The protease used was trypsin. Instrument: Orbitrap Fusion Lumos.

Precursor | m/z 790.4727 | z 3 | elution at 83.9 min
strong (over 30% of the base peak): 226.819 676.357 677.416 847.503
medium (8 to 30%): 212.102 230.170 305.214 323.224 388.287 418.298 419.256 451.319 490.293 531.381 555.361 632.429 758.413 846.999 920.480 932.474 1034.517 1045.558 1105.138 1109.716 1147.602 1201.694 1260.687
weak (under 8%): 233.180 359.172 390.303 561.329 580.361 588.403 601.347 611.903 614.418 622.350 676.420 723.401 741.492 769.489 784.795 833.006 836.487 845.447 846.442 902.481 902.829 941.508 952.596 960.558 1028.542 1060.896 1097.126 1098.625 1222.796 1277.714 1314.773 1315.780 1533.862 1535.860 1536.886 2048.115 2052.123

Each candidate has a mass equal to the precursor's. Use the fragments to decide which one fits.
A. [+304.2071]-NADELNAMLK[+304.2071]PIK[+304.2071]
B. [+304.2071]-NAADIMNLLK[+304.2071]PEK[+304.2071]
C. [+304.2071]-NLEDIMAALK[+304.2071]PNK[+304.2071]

B.

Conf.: 0.99
Peak identities:
ion	m/z
y1 +K[+304.2071]	451.32
y2 +E	580.36
y3 +P	677.42
y4 +K[+304.2071]	1109.72
y4²⁺	555.36
y5 +L	1222.80
y5²⁺	611.90
b1 +[+304.2071]-N	419.26
b2 +A	490.29
b3 +A	561.33
b4 +D	676.36
b6 +IM	920.48
b7 +N	1034.52
b8 +L	1147.60
b9 +L	1260.69
b10²⁺ +K[+304.2071]	847.00
prec-NH3³⁺	784.80
IMN internal	359.17
tag ion	305.21
b10²⁺+i	847.50